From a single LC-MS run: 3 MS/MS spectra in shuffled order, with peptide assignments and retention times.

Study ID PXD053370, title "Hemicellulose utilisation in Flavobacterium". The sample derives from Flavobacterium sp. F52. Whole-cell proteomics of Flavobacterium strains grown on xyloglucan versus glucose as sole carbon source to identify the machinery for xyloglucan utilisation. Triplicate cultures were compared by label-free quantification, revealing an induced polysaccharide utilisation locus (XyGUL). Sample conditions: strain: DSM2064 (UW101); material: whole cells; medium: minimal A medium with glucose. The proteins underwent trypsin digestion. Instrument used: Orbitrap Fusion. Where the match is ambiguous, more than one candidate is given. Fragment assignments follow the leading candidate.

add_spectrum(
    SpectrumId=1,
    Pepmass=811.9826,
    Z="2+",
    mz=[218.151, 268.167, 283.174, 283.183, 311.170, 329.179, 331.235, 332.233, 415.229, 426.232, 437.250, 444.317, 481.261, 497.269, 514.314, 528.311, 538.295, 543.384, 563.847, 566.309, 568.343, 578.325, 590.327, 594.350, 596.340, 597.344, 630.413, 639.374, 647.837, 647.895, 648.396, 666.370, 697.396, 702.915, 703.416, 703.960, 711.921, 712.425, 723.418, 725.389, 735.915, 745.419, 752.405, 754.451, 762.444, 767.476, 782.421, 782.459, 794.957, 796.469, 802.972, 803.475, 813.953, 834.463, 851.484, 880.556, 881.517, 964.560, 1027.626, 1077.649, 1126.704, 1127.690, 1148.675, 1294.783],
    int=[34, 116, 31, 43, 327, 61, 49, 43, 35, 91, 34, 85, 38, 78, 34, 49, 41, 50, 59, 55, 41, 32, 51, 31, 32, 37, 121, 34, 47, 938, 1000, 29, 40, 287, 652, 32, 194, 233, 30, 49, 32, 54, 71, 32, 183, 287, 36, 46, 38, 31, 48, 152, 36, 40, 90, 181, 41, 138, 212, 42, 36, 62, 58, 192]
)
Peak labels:
218.151: y2+ +AK
331.235: y3+ +L
444.317: y4+ +I
543.384: y5+ +V
630.413: y6+ +S
767.476: y7+ +H
880.556: y8+ +L
1027.626: y9+ +F
514.314: y9++
1126.704: y10+ +V
563.847: y10++
1294.783: y12+ +PA
647.895: y12++
711.921: y13++ +Q
762.444: y14++ +T
329.179: b3+ +VTQ
426.232: b4+ +P
497.269: b5+ +A
596.340: b6+ +V
590.327: b11++
703.416: b13++ +IL
639.374: y12-NH3++
702.915: y13-H2O++
311.170: b3-H2O+
578.325: b6-H2O+
725.389: b7-H2O+
568.343: a6+
802.972: prec-H2O++
803.475: prec-NH3++
268.167: int(PAV)
415.229: int(PAVF)
437.250: int(LHSV)
528.311: int(PAVFL)
648.396: y12++ M+1
712.425: y13++ M+1
Sequence: VTQPAVFLHSVILAK [99%]
RT: 39.5 min

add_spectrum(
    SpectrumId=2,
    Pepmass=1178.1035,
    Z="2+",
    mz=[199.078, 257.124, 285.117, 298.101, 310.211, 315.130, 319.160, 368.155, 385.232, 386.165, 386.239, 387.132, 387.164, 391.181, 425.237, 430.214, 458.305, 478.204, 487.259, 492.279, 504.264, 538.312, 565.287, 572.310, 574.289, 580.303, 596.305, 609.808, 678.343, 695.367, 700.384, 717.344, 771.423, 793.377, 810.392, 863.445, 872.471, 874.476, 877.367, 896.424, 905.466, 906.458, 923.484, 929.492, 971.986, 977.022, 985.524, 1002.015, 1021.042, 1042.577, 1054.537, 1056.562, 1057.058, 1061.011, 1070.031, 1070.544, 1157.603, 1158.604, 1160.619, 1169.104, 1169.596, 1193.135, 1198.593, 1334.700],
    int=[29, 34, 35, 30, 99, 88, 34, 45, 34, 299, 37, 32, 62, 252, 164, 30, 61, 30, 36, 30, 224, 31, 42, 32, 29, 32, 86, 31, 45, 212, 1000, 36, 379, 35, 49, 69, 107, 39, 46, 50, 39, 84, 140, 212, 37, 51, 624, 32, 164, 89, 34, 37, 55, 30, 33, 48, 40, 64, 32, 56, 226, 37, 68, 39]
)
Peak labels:
391.181: y3+ +DEK
504.264: y4+ +I
700.384: y6+ +PV
771.423: y7+ +A
872.471: y8+ +T
929.492: y9+ +G
1042.577: y10+ +L
1157.603: y11+ +D
985.524: y18++
1021.042: y19++ +A
1056.562: y20++ +A
315.130: b3+ +ENA
386.165: b4+ +A
596.305: b6+ +PI
695.367: b7+ +V
810.392: b8+ +D
923.484: b9+ +L
1070.544: b10+ +F
1198.593: b11+ +Q
977.022: y18-NH3++
298.101: b3-NH3+
368.155: b4-H2O+
678.343: b7-NH3+
793.377: b8-NH3+
905.466: b9-H2O+
906.458: b9-NH3+
1169.104: prec-H2O++
1169.596: prec-NH3++
257.124: int(NAA)
310.211: int(PIV)
425.237: int(PIVD)
1057.058: y20++ M+1
Sequence: ENAAPIVDLFQDLGTAPVIDEK [98%]
RT: 45.6 min

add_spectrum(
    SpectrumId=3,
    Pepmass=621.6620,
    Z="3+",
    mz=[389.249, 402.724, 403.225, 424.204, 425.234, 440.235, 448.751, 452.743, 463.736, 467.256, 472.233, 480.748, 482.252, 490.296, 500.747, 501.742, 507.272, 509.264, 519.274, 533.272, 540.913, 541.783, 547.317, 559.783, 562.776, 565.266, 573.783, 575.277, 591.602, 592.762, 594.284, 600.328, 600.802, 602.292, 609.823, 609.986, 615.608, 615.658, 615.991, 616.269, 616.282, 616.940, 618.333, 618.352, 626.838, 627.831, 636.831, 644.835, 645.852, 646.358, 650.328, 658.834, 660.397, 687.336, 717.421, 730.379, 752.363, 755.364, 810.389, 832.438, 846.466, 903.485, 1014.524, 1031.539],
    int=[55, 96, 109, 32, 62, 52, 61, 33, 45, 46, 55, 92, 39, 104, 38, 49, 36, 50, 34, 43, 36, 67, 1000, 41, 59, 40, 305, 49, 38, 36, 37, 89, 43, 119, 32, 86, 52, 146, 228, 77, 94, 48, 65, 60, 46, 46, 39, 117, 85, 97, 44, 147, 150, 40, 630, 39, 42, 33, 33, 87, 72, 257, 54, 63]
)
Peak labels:
389.249: y3+ +LTR
490.296: y4+ +T
547.317: y5+ +G
660.397: y6+ +I
717.421: y7+ +G
846.466: y8+ +E
903.485: y9+ +G
1031.539: y10+ +Q
533.272: b4+
646.358: b5+ +I
832.438: b6+ +W
480.748: b7++ +Q
509.264: b8++ +G
573.783: b9++ +E
602.292: b10++ +G
658.834: b11++ +I
687.336: b12++ +G
1014.524: y10-NH3+
507.272: y10-H2O++
600.802: y11-NH3++
472.233: b7-NH3++
500.747: b8-NH3++
565.266: b9-NH3++
650.328: b11-NH3++
600.328: prec-CH4SO+++
615.658: prec-H2O+++
615.991: prec-NH3+++
Sequence: KKEM(ox)IWQGEGIGTLTR [99%]
RT: 25.8 min